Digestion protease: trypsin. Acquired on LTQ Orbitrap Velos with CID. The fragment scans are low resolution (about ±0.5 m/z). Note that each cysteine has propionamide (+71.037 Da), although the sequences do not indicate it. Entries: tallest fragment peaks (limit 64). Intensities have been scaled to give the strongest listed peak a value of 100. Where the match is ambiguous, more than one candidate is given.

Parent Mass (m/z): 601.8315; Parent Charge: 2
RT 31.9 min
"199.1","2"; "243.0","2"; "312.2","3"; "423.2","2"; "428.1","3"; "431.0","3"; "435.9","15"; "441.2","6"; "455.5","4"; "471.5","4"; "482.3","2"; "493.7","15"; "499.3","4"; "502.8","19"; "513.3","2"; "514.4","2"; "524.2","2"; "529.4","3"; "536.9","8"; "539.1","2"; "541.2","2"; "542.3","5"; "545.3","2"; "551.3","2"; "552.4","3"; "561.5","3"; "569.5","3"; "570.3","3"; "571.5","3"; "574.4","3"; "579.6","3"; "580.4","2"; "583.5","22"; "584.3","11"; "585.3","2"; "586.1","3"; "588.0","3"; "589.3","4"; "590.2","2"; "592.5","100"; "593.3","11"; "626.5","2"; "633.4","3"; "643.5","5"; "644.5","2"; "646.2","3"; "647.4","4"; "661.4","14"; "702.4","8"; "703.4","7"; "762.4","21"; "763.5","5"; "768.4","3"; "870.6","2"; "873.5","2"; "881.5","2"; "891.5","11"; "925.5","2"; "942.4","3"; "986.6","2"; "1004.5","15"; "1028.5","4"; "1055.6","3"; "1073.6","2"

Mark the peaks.
b(2) at 199.1, b(3) at 312.2, b(4)-H2O at 423.2, b(4) at 441.2, y(9)-H2O^2+ at 493.7, y(9)^2+ at 502.8, b(5)-H2O at 524.2, b(5) at 542.3, prec-H2O^2+ at 592.5, y(6) at 661.4, y(7) at 762.4, y(7) M+1 at 763.5, y(8)-H2O at 873.5, y(8) at 891.5, y(9) at 1004.5, b(10) at 1028.5

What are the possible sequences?
#1 VVLETGGCVVR (99%)

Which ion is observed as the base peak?
m/z 592.5 corresponds to prec-H2O^2+, i.e. the whole peptide after loss of water.

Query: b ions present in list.
b2, b3, b4, b5 and b10.

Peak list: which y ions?
y6, y7, y8 and y9.

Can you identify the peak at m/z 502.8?
The ion at m/z 502.8 is y(9)^2+, corresponding to the last 9 residues (LETGGCVVR), charge 2+.